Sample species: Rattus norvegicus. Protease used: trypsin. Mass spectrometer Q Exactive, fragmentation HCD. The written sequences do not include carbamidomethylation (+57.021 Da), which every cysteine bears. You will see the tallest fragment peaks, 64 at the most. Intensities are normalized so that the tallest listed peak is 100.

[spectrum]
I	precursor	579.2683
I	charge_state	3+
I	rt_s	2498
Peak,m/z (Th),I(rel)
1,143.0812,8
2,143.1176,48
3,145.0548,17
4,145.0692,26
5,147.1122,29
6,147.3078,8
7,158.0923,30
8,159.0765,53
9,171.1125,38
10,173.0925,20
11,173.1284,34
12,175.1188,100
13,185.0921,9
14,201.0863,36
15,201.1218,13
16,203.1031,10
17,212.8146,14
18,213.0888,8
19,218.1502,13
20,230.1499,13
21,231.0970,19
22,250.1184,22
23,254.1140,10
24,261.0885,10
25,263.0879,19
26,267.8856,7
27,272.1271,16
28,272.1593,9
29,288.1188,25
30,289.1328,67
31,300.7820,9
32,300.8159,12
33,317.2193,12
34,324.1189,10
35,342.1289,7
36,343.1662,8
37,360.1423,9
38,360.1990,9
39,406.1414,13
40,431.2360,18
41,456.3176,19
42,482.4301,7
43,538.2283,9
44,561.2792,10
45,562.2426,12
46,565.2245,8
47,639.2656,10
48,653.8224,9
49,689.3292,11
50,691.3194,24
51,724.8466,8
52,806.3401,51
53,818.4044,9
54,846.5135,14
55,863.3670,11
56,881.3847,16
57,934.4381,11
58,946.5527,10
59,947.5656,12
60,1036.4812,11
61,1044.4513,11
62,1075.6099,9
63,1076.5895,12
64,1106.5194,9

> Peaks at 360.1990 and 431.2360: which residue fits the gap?
Gap: 71.0370 | Match: alanine (A) | Residue mass: 71.0371

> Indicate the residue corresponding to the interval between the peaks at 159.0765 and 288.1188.
Subtraction gives 129.0423, which matches the residue mass of glutamate (E) (129.0426).

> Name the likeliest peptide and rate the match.
SAEAAAEATKN[Deamidated]MEAGAGR (near certain)

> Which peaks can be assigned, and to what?
158.09 is y1-NH3 | 159.08 is b2 | 175.12 is y1 | 272.13 is y6-NH3 2+ | 288.12 is b3 | 360.20 is y4 | 431.24 is y5 | 689.33 is y14 2+ | 691.32 is y7 | 724.85 is y15 2+ | 806.34 is y8 | 934.44 is y9 | 1106.52 is y11

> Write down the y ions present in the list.
y1, y4, y5, y7, y8, y9, y11, y14 and y15.

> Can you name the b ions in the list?
b2 and b3.